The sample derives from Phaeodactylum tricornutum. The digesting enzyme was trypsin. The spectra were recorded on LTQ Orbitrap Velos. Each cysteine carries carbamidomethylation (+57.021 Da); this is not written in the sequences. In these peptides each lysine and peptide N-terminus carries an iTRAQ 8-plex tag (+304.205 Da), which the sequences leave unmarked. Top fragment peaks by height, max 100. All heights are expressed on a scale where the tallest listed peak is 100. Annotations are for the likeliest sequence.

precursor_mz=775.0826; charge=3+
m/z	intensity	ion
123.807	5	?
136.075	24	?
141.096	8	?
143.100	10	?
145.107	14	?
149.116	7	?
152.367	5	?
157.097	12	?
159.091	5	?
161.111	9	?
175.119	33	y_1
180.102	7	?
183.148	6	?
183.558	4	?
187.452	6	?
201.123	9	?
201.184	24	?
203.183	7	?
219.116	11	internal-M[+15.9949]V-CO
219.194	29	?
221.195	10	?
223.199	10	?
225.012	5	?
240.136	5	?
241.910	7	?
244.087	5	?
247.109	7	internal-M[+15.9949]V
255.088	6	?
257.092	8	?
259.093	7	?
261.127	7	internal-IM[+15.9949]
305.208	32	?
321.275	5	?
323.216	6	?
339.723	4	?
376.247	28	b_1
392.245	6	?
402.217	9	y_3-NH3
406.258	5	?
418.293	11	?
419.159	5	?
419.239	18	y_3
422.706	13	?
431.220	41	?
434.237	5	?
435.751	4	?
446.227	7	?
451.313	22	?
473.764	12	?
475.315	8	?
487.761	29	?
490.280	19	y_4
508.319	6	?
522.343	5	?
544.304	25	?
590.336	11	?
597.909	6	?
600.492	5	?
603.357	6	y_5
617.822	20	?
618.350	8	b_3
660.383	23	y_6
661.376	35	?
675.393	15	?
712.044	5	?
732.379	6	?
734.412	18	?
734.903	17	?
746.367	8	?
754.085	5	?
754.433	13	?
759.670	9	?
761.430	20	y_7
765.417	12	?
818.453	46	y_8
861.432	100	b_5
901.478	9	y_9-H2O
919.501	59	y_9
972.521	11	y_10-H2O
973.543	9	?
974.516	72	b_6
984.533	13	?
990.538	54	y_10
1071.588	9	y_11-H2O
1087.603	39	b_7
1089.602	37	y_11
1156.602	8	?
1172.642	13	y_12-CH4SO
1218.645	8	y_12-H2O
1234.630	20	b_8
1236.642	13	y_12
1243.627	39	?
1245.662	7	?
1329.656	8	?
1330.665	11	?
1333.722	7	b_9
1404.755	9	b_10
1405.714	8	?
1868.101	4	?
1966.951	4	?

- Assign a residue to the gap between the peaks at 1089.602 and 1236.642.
  Taking the difference yields 147.040, in agreement with methionine (M) with oxidation, residue mass 147.035.

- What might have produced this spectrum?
  ANQQDIIM[+15.9949]VATGTGIAPFR
Probability: 99%

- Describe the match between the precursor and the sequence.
  The calculated m/z equals 775.0842; accordingly, the error equals -2.1 ppm.

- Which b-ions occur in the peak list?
  b1, b3, b5, b6, b7, b8, b9 and b10.

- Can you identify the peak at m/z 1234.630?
  The ion observed at m/z 1234.630 is b_8. It represents the first 8 residues (ANQQDIIM), charge 1+.